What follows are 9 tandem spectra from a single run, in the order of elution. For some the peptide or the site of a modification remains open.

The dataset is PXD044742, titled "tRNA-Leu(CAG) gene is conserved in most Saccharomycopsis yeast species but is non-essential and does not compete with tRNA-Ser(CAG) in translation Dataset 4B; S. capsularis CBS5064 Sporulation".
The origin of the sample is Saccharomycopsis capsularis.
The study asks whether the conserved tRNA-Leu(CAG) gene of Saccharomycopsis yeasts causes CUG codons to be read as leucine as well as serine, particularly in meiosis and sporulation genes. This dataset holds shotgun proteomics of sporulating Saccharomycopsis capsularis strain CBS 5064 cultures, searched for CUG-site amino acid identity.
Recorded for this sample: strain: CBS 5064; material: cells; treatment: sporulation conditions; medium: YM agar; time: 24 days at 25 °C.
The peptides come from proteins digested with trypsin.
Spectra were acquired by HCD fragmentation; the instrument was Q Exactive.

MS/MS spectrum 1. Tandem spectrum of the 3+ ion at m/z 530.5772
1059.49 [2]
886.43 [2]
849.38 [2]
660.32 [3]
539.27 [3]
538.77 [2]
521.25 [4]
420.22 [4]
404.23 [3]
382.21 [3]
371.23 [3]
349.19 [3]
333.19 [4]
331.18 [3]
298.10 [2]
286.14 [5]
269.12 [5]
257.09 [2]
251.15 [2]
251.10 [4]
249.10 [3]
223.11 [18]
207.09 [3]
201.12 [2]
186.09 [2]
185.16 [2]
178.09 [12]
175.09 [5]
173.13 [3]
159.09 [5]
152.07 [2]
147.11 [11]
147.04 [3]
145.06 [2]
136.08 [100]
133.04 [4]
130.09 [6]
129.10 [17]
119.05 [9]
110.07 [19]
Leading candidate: YSGVC(+57.02)HTDLHAW(+15.99)K
Estimated confidence: 35%
Identified fragments: [(147.11, "y1 +K"), (349.19, "y2 +W(+15.99)"), (420.22, "y3 +A"), (251.10, "b2 +YS"), (129.10, "y1-H2O"), (130.09, "y1-NH3"), (331.18, "y2-H2O"), (539.27, "y4-H2O"), (223.11, "a2"), (145.06, "int SG"), (251.15, "int LH"), (298.10, "int C(+57.02)H"), (110.07, "imm(H)"), (133.04, "imm(C(cam))"), (136.08, "imm(Y)"), (159.09, "imm(W)")]

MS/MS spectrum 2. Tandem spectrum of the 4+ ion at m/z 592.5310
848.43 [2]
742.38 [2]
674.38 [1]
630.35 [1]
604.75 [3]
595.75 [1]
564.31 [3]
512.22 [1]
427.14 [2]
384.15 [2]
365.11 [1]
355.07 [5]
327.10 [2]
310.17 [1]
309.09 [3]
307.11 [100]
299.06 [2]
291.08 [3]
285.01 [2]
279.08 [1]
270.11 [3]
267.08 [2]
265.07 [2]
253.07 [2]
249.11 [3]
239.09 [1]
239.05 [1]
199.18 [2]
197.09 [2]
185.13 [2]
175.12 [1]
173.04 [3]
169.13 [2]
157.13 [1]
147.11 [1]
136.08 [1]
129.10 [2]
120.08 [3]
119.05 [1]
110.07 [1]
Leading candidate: EM(+15.99)HHETLEQGLPGDNVGFNVK
Estimated confidence: 35%
Close rivals: EMHHETLEQGLP(+15.99)GDNVGFNVK - 10%; EMHH(+15.99)ETLEQGLPGDNVGFNVK - 5%; EMH(+15.99)HETLEQGLPGDNVGFNVK - 5%
Identified fragments (best match): [(147.11, "y1 +K"), (564.31, "y5"), (512.22, "b8++"), (604.75, "b10++ +QG"), (129.10, "y1-H2O"), (595.75, "b10-H2O++"), (110.07, "imm(H)"), (120.08, "imm(F)")]

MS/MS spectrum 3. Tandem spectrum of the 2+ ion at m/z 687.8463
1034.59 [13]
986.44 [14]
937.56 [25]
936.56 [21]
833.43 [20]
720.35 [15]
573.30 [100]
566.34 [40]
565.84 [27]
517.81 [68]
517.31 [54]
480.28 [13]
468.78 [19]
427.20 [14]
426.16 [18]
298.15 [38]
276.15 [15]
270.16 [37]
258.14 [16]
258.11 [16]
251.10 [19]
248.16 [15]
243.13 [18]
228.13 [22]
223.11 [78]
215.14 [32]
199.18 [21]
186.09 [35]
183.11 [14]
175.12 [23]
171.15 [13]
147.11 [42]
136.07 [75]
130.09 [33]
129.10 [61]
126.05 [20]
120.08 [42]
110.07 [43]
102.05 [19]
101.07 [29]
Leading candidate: ANQEVLEW(+15.99)LEK
Estimated confidence: 70%
Identified fragments: [(147.11, "y1 +K"), (276.15, "y2 +E"), (720.35, "y5 +EW(+15.99)L"), (833.43, "y6 +L"), (186.09, "b2 +AN"), (986.44, "b8"), (129.10, "y1-H2O"), (130.09, "y1-NH3"), (258.14, "y2-H2O"), (573.30, "y4-H2O"), (426.16, "b4-NH3"), (101.07, "imm(Q)"), (102.05, "imm(E)")]

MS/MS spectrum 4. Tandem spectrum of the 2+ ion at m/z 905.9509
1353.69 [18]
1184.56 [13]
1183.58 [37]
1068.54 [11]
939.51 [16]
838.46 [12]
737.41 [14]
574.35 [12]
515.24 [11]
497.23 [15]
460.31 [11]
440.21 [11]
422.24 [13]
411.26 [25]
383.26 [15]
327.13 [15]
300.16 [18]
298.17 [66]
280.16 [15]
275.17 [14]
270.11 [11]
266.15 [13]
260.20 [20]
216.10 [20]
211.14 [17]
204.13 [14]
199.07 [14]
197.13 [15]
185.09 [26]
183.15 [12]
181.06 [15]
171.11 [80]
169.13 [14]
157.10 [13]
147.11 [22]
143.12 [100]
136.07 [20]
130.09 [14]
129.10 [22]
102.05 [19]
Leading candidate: GLESAGIDETTYNSILK
Estimated confidence: 99%
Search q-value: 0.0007 | Cleavage: one end was not made by the enzyme | Order not fixed by the main ion series: G1-L2, S4-A5, S14-I15
Identified fragments: [(147.11, "y1 +K"), (260.20, "y2 +L"), (460.31, "y4 +SI"), (574.35, "y5 +N"), (737.41, "y6 +Y"), (838.46, "y7 +T"), (939.51, "y8 +T"), (1068.54, "y9 +E"), (1183.58, "y10 +D"), (1353.69, "y12 +GI"), (171.11, "b2 +GL"), (300.16, "b3 +E"), (515.24, "b6 +SAG"), (129.10, "y1-H2O"), (130.09, "y1-NH3"), (440.21, "b5-H2O"), (497.23, "b6-H2O"), (143.12, "a2"), (216.10, "int SAG"), (102.05, "imm(E)"), (136.07, "imm(Y)")]

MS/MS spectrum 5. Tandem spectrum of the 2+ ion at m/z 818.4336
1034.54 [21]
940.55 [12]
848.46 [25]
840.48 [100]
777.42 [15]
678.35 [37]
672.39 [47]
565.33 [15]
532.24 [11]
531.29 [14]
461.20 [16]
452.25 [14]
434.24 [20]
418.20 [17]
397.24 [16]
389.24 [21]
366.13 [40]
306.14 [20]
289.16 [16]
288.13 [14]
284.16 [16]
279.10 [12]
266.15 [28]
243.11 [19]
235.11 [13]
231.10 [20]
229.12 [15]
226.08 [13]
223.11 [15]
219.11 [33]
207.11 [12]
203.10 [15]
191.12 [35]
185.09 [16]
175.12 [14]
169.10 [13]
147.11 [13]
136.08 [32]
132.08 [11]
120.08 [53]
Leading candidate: AFSYDLVPAPSVIEK
Estimated confidence: 80%
Identified fragments: [(147.11, "y1 +K"), (389.24, "y3 +IE"), (672.39, "y6 +PSV"), (840.48, "y8 +PA"), (219.11, "b2 +AF"), (306.14, "b3 +S"), (288.13, "b3-H2O"), (191.12, "a2"), (169.10, "int PA"), (185.09, "int PS"), (207.11, "int FS-CO"), (229.12, "int DL"), (235.11, "int FS"), (266.15, "int PAP"), (279.10, "int YD"), (284.16, "int PSV"), (366.13, "int SYD"), (397.24, "int PSVI"), (452.25, "int PAPSV"), (565.33, "int PAPSVI"), (120.08, "imm(F)"), (136.08, "imm(Y)")]

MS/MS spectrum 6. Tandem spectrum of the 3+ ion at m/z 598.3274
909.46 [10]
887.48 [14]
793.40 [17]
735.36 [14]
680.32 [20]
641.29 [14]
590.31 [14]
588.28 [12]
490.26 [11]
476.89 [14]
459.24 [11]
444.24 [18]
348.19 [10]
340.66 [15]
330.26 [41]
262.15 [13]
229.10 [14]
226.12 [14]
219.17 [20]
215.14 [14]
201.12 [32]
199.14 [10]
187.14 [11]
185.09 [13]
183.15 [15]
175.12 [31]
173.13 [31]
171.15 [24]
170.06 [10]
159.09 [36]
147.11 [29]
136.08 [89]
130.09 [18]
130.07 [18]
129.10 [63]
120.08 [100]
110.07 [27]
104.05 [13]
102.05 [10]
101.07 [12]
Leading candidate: ISTIQDILPSLELSNK, carrying a sodium ion in place of a proton (+21.982 Da) at an undetermined site
Estimated confidence: 40%
Identified fragments: [(147.11, "y1 +K"), (348.19, "y3 +SN"), (590.31, "y5 +EL"), (887.48, "y8 +PSL"), (444.24, "y8++"), (201.12, "b2 +IS"), (680.32, "b6"), (793.40, "b7 +I"), (129.10, "y1-H2O"), (130.09, "y1-NH3"), (173.13, "a2"), (101.07, "imm(Q)"), (102.05, "imm(E)")]

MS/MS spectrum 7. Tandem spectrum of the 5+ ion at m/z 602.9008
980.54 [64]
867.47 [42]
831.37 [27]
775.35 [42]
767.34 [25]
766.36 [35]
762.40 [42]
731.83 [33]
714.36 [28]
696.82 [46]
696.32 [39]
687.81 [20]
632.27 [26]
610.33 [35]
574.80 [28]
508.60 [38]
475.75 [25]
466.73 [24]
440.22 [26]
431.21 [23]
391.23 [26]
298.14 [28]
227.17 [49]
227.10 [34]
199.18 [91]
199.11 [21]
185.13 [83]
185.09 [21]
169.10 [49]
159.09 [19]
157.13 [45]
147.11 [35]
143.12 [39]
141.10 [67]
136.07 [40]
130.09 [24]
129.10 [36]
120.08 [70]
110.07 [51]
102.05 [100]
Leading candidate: APEALFHPSVLGLESAGIDETTYNSILK plus a potassium ion in place of a proton (+37.956 Da), site not determined
Estimated confidence: 40%
Identified fragments: [(147.11, "y1 +K"), (696.32, "y12++"), (731.83, "y13++ +A"), (775.35, "y14++ +S"), (169.10, "b2 +AP"), (298.14, "b3 +E"), (475.75, "b9++"), (610.33, "b12++ +VLG"), (129.10, "y1-H2O"), (130.09, "y1-NH3"), (687.81, "y12-NH3++"), (766.36, "y14-H2O++"), (831.37, "y15-NH3++"), (466.73, "b9-H2O++"), (141.10, "a2"), (157.13, "int AL-CO"), (185.09, "int PS"), (185.13, "int AL"), (199.11, "int PE-CO"), (199.18, "int IL-CO"), (227.10, "int PE"), (227.17, "int IL"), (102.05, "imm(E)"), (110.07, "imm(H)"), (120.08, "imm(F)"), (136.07, "imm(Y)"), (696.82, "y12++ iso1")]

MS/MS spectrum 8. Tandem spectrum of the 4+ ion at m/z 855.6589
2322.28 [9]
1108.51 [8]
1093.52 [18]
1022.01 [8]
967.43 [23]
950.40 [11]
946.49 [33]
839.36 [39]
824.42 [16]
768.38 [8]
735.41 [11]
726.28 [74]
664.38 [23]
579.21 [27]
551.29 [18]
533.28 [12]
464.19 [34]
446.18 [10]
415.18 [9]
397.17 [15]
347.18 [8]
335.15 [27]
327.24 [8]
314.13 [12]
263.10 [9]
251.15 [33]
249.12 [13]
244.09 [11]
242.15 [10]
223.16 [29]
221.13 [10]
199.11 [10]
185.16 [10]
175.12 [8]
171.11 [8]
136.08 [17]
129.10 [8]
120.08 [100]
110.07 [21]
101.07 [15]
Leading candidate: HINSVLAGDADIGN(+0.98)RLPFPTDTFQIFDEC(+57.02)R
Estimated confidence: 90%
Order not fixed by the main ion series: H1-I2, N3-V5, G8-D11, I12-L16, P17-F18, P19-F23
Identified fragments: [(175.12, "y1 +R"), (335.15, "y2 +C(+57.02)"), (464.19, "y3 +E"), (579.21, "y4 +D"), (726.28, "y5 +F"), (839.36, "y6 +I"), (967.43, "y7 +Q"), (251.15, "b2 +HI"), (551.29, "b5 +NSV"), (664.38, "b6 +L"), (735.41, "b7 +A"), (1093.52, "b11"), (824.42, "b16++"), (946.49, "b18++ +PF"), (446.18, "y3-H2O"), (950.40, "y7-NH3"), (347.18, "b3-H2O"), (533.28, "b5-H2O"), (223.16, "a2"), (171.11, "int IG"), (199.11, "int PT"), (221.13, "int TF-CO"), (242.15, "int QI"), (244.09, "int AGD"), (249.12, "int TF"), (263.10, "int FD"), (314.13, "int PTD"), (415.18, "int DADI"), (101.07, "imm(Q)"), (110.07, "imm(H)"), (120.08, "imm(F)")]

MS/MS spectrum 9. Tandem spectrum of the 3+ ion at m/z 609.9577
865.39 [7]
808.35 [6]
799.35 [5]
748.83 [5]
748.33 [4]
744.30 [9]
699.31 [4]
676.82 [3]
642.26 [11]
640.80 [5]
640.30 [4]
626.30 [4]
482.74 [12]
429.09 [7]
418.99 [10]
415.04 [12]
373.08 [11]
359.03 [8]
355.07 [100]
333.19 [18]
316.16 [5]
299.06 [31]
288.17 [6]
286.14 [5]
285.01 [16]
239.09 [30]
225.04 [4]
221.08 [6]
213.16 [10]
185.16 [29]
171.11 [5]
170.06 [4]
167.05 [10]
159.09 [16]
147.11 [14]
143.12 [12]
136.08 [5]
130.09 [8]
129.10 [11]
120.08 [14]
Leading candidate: VLGIMALLDEGETDWK + a potassium ion in place of a proton (+37.956 Da) (site open)
Estimated confidence: 40%
Identified fragments: [(147.11, "y1 +K"), (333.19, "y2 +W"), (808.35, "y14++"), (213.16, "b2 +VL"), (129.10, "y1-H2O"), (130.09, "y1-NH3"), (316.16, "y2-NH3"), (799.35, "y14-H2O++"), (185.16, "a2"), (159.09, "imm(W)")]